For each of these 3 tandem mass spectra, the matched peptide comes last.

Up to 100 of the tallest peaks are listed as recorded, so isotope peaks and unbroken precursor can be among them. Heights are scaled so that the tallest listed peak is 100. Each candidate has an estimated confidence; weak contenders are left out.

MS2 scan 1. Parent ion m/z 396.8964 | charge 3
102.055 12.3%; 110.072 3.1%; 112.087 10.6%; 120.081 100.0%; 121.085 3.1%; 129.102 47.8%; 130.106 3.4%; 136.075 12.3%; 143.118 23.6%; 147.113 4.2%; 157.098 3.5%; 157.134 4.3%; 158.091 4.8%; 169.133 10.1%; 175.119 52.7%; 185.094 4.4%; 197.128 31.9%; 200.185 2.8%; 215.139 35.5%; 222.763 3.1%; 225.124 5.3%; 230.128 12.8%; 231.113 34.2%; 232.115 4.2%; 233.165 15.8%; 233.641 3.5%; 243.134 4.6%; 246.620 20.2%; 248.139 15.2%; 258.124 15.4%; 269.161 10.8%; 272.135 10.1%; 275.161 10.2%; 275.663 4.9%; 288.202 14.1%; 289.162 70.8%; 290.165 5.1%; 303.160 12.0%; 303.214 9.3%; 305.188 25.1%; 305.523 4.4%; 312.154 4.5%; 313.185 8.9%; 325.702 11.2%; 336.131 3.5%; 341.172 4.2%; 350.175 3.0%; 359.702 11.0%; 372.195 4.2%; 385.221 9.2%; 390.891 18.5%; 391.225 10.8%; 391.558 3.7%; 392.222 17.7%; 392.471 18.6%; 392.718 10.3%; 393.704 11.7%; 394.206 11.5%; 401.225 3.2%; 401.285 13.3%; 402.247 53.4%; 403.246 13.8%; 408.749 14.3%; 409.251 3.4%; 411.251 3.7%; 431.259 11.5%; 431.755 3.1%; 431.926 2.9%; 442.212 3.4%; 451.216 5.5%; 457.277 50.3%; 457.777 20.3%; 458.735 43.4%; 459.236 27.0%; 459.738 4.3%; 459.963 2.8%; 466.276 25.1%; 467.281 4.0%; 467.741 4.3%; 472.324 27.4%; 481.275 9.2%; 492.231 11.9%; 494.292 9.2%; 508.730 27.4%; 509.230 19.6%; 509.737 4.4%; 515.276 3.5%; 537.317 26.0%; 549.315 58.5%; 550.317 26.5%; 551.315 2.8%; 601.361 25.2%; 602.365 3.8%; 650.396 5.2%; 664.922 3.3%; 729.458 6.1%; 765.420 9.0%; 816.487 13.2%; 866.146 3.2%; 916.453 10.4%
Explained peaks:
175.119 y1 +R
288.202 y2 +I
401.285 y3 +L
472.324 y4 +A
601.361 y5 +E
729.458 y6 +K
816.487 y7 +S
408.749 y7²⁺
457.277 y8²⁺ +P
305.188 y8³⁺
158.091 y1-NH3
258.124 b2-H2O
442.212 b4-H2O
350.175 b6-H2O²⁺
248.139 a2
390.891 parent-H2O³⁺
313.185 internal PSK
102.055 imm E
112.087 imm R-NH3
120.081 imm F
121.085 imm F iso1
305.523 y8³⁺ iso1
391.225 parent-H2O³⁺ iso1
391.558 parent-H2O³⁺ iso2
409.251 y7²⁺ iso1
457.777 y8²⁺ iso1
602.365 y5 iso1
First choice: QFPSKEALIR
Certainty: confident, 99%
Not ruled out: none found
Modifications: none | Explained intensity: 33%

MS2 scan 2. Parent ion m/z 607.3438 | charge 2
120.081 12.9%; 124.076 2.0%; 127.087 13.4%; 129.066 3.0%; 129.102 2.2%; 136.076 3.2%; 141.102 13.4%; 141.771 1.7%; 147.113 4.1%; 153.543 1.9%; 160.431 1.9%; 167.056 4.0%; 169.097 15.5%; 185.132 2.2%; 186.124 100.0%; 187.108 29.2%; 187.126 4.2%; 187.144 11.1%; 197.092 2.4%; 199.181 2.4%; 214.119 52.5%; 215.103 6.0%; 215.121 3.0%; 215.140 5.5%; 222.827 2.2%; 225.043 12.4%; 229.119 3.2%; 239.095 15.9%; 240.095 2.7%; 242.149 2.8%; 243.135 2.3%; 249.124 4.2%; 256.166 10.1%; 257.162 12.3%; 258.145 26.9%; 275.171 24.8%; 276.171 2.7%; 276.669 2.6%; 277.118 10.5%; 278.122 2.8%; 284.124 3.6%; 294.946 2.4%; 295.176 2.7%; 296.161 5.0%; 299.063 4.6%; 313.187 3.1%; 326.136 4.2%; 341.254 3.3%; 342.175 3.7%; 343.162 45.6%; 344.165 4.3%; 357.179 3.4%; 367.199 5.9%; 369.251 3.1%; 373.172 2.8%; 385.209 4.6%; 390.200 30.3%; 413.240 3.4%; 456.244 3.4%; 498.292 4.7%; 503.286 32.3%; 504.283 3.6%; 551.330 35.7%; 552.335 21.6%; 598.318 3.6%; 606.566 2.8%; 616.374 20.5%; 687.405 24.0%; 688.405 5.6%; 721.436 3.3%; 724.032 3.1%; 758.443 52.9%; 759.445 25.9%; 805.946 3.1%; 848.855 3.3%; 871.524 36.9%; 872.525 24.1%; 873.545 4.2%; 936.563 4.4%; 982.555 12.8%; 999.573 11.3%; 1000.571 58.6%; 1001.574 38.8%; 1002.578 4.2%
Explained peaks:
147.113 y1 +K
275.171 y2 +Q
390.200 y3 +D
503.286 y4 +L
616.374 y5 +I
687.405 y6 +A
758.443 y7 +A
871.524 y8 +I
1000.571 y9 +Q[Deamidated]
214.119 b2 +NV
343.162 b3 +Q[Deamidated]
456.244 b4 +I
598.318 b6 +AA
129.102 y1-H2O
257.162 y2-H2O
258.145 y2-NH3
373.172 y3-NH3
982.555 y9-H2O
197.092 b2-NH3
326.136 b3-NH3
186.124 a2
215.140 internal Q[Deamidated]I-CO
229.119 internal VQ[Deamidated]
243.135 internal Q[Deamidated]I
256.166 internal IAA
357.179 internal LDQ
369.251 internal IAAI
385.209 internal Q[Deamidated]IAA
413.240 internal VQ[Deamidated]IA
187.126 a2 iso1
215.121 b2 iso1
344.165 b3 iso1
688.405 y6 iso1
759.445 y7 iso1
872.525 y8 iso1
1001.574 y9 iso1
1002.578 y9 iso2
First choice: NVQ[Deamidated]IAAILDQK
Certainty: confident, 98%
Not ruled out: none found
Modifications: deamidation on Q3 | Explained intensity: 69%

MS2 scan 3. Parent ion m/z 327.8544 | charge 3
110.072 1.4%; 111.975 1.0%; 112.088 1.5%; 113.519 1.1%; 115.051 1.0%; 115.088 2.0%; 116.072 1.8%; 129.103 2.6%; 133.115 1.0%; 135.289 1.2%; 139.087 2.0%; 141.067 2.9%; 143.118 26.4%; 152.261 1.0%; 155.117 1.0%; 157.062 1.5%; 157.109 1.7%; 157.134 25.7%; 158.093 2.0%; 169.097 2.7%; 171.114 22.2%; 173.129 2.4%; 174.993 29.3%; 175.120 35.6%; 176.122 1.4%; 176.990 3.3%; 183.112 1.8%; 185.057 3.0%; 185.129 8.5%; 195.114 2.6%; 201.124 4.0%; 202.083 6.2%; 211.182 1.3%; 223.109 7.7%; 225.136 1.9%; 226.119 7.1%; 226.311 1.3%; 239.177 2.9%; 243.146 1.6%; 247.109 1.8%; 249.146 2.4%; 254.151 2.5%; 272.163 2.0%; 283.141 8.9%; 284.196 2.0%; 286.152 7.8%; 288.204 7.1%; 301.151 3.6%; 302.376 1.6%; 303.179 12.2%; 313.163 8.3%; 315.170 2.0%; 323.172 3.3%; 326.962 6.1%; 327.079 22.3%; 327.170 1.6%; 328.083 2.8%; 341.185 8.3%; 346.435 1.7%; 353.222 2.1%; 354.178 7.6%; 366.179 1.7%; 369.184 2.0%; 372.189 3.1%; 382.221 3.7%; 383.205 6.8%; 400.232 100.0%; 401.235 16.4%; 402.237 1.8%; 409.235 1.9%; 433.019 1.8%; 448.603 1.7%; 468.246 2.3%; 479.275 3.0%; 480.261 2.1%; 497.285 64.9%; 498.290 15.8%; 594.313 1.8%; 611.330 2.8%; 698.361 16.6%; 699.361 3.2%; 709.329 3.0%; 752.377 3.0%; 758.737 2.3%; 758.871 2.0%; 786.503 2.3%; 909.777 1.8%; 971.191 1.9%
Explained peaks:
175.120 y1 +R
303.179 y2 +Q
400.232 y3 +P
497.285 y4 +P
249.146 y4²⁺
611.330 y5 +N
698.361 y6 +S
171.114 b2 +VA
284.196 b3 +I
157.109 y1-H2O
158.093 y1-NH3
286.152 y2-NH3
382.221 y3-H2O
383.205 y3-NH3
479.275 y4-H2O
480.261 y4-NH3
353.222 b4-H2O
468.246 b5-NH3
143.118 a2
157.134 internal AI-CO
173.129 internal IS-CO
183.112 internal IS-H2O
185.129 internal AI
195.114 internal PP
201.124 internal IS
202.083 internal SN
226.119 internal PQ
254.151 internal AIS-H2O
272.163 internal AIS
315.170 internal ISN
323.172 internal PPQ
112.088 imm R-NH3
176.122 y1 iso1
401.235 y3 iso1
402.237 y3 iso2
498.290 y4 iso1
699.361 y6 iso1
First choice: VAISNPPQR
Certainty: confident, 99%
Not ruled out: none found
Modifications: none | Explained intensity: 69%

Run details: Species: Homo sapiens. The protease used was trypsin. Ions fragmented via HCD.